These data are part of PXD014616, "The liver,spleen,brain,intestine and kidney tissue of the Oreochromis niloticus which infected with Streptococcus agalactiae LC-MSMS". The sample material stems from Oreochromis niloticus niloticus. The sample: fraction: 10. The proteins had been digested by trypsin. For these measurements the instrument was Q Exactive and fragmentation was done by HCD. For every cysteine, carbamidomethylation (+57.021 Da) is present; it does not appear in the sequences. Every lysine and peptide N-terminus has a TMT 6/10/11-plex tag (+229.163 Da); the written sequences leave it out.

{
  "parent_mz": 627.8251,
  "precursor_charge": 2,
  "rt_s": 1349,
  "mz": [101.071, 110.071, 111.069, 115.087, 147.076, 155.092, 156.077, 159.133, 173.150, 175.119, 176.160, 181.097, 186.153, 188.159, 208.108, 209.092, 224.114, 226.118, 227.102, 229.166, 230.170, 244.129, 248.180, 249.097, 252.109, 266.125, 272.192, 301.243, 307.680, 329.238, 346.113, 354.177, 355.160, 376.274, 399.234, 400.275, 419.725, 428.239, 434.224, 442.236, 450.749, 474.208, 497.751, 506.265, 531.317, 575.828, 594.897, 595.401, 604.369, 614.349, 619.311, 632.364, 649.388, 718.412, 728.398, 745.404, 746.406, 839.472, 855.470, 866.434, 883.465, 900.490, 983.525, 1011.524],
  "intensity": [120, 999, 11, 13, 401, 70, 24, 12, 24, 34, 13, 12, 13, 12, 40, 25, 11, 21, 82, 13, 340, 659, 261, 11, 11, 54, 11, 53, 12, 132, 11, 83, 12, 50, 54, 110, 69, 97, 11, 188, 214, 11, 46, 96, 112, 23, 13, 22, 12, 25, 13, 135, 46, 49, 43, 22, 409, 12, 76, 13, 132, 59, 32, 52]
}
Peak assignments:
m/z 101.071: imm Q
m/z 110.071: imm H
m/z 147.076: y1
m/z 224.114: int. NH-CO
m/z 226.118: y2-H2O
m/z 227.102: y2-NH3
m/z 230.170: whole tag
m/z 244.129: y2
m/z 252.109: int. NH
m/z 266.125: int. HQ
m/z 301.243: a1
m/z 329.238: b1
m/z 354.177: y3-H2O
m/z 355.160: y3-NH3
m/z 400.275: b2
m/z 442.236: b6++
m/z 497.751: b7-NH3++
m/z 506.265: b7++
m/z 531.317: b3
m/z 604.369: a4
m/z 614.349: b4-H2O
m/z 619.311: prec-NH3++
m/z 632.364: b4
m/z 718.412: a5
m/z 728.398: b5-H2O
m/z 746.406: b5
m/z 855.470: a6
m/z 866.434: b6-NH3
m/z 883.465: b6
m/z 983.525: a7
m/z 1011.524: b7
Putative peptide: VAMTNHQPQ
Conf.: firm, 99%
Alternative assignments: none found
Precursor mass error: -2.6 ppm
Share of listed intensity explained: 77%
Backbone bonds with an ion: 8 of 8
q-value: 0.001
Organism: Oreochromis niloticus
Neutral mass: 1253.636 Da
Stretches of unproven order: none